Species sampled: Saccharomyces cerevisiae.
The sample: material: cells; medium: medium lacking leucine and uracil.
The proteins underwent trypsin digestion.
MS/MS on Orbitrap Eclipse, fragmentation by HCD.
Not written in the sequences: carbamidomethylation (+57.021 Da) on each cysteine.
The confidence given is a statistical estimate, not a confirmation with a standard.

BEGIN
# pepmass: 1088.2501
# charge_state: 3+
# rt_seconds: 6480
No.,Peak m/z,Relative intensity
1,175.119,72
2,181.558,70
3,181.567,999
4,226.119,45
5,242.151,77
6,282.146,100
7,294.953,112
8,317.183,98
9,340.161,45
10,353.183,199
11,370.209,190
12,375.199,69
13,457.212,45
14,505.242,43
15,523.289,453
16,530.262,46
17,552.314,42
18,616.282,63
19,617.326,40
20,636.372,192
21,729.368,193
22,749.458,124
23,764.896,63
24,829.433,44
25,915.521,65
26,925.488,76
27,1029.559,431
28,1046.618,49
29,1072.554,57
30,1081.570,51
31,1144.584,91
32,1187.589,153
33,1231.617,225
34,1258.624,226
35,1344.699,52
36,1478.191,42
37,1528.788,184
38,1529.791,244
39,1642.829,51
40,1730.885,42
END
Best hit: [Gln->pyro-Glu]-QAVAK[Acetyl]LLTTLVQNQSNPSISDPTTLLEAER (90%)
Mods: cyclisation to pyroglutamate on the N-terminus and acetylation on K5 | Formula: C141H236N38O50 | Calculated mass: 3261.7093 Da | Precursor error: +5.9 ppm | Intensity explained: 50% | Bonds covered: 14 of 29 | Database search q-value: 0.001 | Source protein: Proteasome activator BLM10 (BLM10, P43583) | Residues: 1799-1828 | Organism: Saccharomyces cerevisiae | Residues the ladder does not order: Q1-V3, T8-S15, P17-S18, P22-L25, L26-E27, A28-E29
Peak identities:
* 175.12 = y1
* 242.15 = internal AK[Acetyl]
* 282.15 = b3
* 353.18 = b4
* 375.20 = y3
* 523.29 = b5
* 617.33 = y5
* 636.37 = b6
* 749.46 = b7
* 764.90 = y14^2
* 1029.56 = y9
* 1046.62 = b10-H2O
* 1144.58 = y10
* 1231.62 = y11
* 1344.70 = y12
* 1528.79 = y14
* 1529.79 = y14 M+1
* 1642.83 = y15